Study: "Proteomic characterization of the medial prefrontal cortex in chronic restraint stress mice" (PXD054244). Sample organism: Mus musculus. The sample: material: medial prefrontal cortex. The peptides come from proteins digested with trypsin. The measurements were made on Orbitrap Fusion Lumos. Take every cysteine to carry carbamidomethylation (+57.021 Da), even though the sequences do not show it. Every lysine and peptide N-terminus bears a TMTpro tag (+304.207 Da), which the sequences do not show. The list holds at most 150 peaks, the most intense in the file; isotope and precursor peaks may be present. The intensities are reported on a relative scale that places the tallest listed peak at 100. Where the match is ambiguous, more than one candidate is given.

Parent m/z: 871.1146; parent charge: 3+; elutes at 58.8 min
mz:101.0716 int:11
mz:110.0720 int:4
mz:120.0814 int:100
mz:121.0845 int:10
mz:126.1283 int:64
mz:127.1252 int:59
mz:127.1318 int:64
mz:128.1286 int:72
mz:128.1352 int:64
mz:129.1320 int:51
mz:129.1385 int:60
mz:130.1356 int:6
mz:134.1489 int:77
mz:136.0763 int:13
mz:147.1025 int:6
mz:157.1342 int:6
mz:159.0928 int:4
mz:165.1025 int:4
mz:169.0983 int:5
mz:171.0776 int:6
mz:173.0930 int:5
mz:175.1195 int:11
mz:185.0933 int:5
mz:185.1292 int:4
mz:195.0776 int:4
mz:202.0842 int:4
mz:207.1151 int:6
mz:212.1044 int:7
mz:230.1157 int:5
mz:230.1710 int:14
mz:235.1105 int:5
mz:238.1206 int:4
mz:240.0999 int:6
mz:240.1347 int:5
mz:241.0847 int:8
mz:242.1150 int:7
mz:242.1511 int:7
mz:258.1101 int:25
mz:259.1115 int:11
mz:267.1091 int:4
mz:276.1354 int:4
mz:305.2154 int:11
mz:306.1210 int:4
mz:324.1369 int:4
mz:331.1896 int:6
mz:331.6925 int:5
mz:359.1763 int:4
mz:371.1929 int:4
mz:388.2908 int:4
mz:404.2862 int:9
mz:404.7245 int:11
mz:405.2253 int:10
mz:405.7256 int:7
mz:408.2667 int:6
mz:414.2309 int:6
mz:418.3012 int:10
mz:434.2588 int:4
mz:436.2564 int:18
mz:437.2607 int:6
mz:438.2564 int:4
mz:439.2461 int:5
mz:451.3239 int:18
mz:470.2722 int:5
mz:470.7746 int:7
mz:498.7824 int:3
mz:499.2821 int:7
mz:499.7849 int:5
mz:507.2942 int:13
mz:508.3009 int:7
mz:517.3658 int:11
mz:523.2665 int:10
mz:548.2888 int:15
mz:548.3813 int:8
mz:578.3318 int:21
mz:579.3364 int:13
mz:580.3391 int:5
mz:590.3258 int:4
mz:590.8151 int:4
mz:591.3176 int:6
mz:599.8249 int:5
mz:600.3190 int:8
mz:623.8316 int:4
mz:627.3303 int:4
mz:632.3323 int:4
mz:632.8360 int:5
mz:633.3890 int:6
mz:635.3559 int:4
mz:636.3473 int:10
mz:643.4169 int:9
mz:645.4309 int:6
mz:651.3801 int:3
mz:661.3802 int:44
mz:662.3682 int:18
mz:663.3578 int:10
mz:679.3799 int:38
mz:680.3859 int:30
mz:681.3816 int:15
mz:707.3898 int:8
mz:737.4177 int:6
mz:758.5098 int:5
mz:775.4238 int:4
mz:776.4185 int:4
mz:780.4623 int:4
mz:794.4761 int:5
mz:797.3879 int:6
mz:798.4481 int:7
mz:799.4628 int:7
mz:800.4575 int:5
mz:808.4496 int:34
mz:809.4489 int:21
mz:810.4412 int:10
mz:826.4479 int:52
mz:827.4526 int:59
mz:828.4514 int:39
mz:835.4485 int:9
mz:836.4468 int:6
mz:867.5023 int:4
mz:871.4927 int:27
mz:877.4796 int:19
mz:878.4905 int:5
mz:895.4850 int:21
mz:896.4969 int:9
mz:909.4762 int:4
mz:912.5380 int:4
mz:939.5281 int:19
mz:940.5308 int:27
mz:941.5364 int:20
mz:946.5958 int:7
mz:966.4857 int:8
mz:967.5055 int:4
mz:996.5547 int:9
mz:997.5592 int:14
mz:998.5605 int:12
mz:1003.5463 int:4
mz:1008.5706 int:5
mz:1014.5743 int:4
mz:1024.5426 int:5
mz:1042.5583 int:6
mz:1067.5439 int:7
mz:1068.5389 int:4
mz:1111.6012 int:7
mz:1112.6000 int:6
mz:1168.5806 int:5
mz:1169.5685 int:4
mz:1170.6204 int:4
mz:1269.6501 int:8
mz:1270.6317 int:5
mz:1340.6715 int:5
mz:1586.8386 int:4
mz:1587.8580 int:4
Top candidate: ENLFSFQTATTTMQAISNFR [0.99]
Modified residues: only the fixed ones
Elemental formula: C109[13C]7H180N28[15N]2O36S
Calculated monoisotopic mass: 2610.3073 Da
Precursor mass error: +5.6 ppm
Explained intensity: 47%
Bonds covered: 16 of 19
Fragment ions:
- 101.0716: imm(Q)
- 120.0814: imm(F)
- 121.0845: imm(F)+i
- 126.1283: reporter ion
- 127.1252: reporter ion
- 127.1318: reporter ion
- 128.1286: reporter ion
- 128.1352: reporter ion
- 129.1320: reporter ion
- 129.1385: reporter ion
- 130.1356: reporter ion
- 134.1489: reporter ion
- 175.1195: y1
- 305.2154: cleaved tag
- 434.2588: b1
- 523.2665: y4
- 633.3890: a3
- 636.3473: y5
- 661.3802: b3
- 707.3898: y6
- 780.4623: a4
- 808.4496: b4
- 809.4489: b4+i
- 835.4485: y7
- 836.4468: y7+i
- 877.4796: b5-H2O
- 878.4905: b5-H2O+i
- 895.4850: b5
- 966.4857: y8
- 1024.5426: b6-H2O
- 1042.5583: b6
- 1067.5439: y9
- 1068.5389: y9+i
- 1168.5806: y10
- 1170.6204: b7
- 1269.6501: y11
- 1340.6715: y12